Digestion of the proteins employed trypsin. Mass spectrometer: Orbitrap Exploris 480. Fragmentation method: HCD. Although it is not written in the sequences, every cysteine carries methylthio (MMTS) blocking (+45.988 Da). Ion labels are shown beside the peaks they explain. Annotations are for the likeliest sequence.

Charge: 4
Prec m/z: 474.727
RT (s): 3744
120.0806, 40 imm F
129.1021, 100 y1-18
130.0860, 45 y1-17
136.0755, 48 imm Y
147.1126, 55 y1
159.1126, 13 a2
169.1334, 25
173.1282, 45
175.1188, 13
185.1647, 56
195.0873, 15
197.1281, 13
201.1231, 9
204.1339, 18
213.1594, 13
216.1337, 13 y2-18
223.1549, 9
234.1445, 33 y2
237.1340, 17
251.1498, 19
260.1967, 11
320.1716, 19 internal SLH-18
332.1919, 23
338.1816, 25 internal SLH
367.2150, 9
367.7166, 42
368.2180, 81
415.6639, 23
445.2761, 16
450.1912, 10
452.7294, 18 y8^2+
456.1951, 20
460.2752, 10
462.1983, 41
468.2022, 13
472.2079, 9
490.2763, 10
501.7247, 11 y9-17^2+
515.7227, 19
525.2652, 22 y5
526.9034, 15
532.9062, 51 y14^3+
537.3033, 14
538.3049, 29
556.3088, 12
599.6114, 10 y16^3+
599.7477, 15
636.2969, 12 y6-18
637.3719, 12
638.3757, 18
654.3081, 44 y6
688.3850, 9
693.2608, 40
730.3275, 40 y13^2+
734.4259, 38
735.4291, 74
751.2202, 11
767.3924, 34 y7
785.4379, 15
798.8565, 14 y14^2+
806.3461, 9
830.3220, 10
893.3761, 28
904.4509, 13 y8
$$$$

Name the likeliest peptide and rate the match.
VSLHGGYYDHIEGSFSK, probability 99%

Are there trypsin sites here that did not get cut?
It has none.

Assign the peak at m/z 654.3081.
Peak m/z 654.3081 -> y6: the last 6 residues (EGSFSK), charge 1+.

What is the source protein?
carbonic anhydrase (AXG93_2018s1610, A0A176WDK8), residues 231 to 247; it is shared, with other genes numbering 1.